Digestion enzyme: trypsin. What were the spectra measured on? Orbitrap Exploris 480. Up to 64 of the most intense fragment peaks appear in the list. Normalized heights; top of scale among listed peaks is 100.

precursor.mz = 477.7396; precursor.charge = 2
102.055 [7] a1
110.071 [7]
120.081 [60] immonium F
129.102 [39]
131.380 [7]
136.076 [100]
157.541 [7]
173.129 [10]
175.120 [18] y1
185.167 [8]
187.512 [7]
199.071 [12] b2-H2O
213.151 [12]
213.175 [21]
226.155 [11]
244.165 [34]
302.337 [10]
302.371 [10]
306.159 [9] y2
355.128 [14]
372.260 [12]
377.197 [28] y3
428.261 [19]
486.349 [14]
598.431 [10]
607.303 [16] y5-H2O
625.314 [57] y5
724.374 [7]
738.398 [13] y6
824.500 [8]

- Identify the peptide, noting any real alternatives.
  {"ESLFTAMR": 0.99}